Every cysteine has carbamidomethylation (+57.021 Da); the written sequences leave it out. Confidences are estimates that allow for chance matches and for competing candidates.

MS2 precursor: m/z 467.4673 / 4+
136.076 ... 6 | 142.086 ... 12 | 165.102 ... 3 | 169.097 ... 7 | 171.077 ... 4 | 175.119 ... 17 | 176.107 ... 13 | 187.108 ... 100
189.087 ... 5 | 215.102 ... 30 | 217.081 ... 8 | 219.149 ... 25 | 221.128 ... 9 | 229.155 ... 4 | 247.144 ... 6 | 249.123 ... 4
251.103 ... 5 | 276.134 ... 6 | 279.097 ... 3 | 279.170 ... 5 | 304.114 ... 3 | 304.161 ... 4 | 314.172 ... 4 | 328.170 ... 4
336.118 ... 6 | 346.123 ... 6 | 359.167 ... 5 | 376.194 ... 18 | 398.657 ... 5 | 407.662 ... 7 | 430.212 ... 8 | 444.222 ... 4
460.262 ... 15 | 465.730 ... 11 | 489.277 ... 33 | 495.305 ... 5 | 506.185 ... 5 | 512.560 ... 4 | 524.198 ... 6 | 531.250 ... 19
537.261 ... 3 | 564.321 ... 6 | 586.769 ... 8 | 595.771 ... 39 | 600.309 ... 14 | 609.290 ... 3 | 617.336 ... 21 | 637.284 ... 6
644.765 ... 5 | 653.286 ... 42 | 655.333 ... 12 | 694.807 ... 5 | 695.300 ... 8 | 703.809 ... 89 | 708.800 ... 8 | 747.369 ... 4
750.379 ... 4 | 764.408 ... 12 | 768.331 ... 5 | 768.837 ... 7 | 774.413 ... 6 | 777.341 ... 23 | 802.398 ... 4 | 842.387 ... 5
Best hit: DVVFTDEMAHFDRER
ID confidence: confident
Other candidates: -
Elemental formula: C80H119N23O27S
Precursor error: +1.8 ppm
Matched intensity: 63%
Precursor neutral mass: 1865.840 Da
Assigned peaks:
136.076 ... 6 (none) | 142.086 ... 12 (none) | 165.102 ... 3 (none) | 169.097 ... 7 (none) | 171.077 ... 4 (none) | 175.119 ... 17 (y1+) | 176.107 ... 13 (none) | 187.108 ... 100 (a2+)
189.087 ... 5 (internal TD-CO) | 215.102 ... 30 (b2+) | 217.081 ... 8 (internal TD) | 219.149 ... 25 (internal VF-CO) | 221.128 ... 9 (internal FT-CO) | 229.155 ... 4 (none) | 247.144 ... 6 (internal VF) | 249.123 ... 4 (internal FT)
251.103 ... 5 (none) | 276.134 ... 6 (none) | 279.097 ... 3 (none) | 279.170 ... 5 (none) | 304.114 ... 3 (none) | 304.161 ... 4 (y2+) | 314.172 ... 4 (b3+) | 328.170 ... 4 (none)
336.118 ... 6 (none) | 346.123 ... 6 (internal TDE) | 359.167 ... 5 (none) | 376.194 ... 18 (none) | 398.657 ... 5 (none) | 407.662 ... 7 (none) | 430.212 ... 8 (y6++) | 444.222 ... 4 (none)
460.262 ... 15 (y3+) | 465.730 ... 11 (y7++) | 489.277 ... 33 (none) | 495.305 ... 5 (none) | 506.185 ... 5 (none) | 512.560 ... 4 (none) | 524.198 ... 6 (none) | 531.250 ... 19 (y8++)
537.261 ... 3 (none) | 564.321 ... 6 (none) | 586.769 ... 8 (y9-H2O++) | 595.771 ... 39 (y9++) | 600.309 ... 14 (none) | 609.290 ... 3 (none) | 617.336 ... 21 (none) | 637.284 ... 6 (none)
644.765 ... 5 (none) | 653.286 ... 42 (y10++) | 655.333 ... 12 (none) | 694.807 ... 5 (y11-H2O++) | 695.300 ... 8 (none) | 703.809 ... 89 (y11++) | 708.800 ... 8 (none) | 747.369 ... 4 (none)
750.379 ... 4 (none) | 764.408 ... 12 (none) | 768.331 ... 5 (y12-H2O++) | 768.837 ... 7 (y12-NH3++) | 774.413 ... 6 (none) | 777.341 ... 23 (y12++) | 802.398 ... 4 (none) | 842.387 ... 5 (y6-NH3+)

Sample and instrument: Origin (species): Homo sapiens. Conditions of this sample: material: peripheral blood mononuclear cell nuclear extract; treatment: none (nuclear proteome); extract: nuclear extract, FASP digest; method: label-free, UPS2 spike-in. Tandem mass spectra were obtained by HCD.